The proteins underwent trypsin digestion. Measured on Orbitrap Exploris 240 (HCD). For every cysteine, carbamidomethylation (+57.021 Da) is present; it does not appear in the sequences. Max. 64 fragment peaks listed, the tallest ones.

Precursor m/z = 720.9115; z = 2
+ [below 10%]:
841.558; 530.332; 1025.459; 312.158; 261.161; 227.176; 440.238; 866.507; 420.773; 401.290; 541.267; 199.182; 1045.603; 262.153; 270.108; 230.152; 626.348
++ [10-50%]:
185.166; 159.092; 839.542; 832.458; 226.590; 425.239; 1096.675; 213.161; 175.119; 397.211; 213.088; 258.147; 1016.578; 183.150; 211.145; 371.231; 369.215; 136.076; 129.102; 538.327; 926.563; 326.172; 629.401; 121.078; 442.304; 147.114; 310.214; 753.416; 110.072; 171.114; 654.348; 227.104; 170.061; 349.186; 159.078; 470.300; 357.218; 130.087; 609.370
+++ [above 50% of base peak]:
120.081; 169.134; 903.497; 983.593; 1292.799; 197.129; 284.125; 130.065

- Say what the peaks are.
  175.119 → y1+
262.153 → y2+
312.158 → b3+
349.186 → y3+
425.239 → b4+
538.327 → b5+
609.370 → b6+
832.458 → y7+
903.497 → y8+
1016.578 → y9+

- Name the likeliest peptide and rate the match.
  (pyro)-QSILLALQELSSR [99%]
Further peaks fit a co-eluting peptide: IVTGVPDAIPVIGSPLVELLR, 3+, precursor 720.10. Ions: b2+ 213.161, b4+ 371.231, y3+ 401.290, b5+ 470.300, y4+ 530.332, y5+ 629.401, b8+ 753.416, y7+ 839.542, b9+ 866.507, y9+ 983.593, y10+ 1096.675, y12+ 1292.799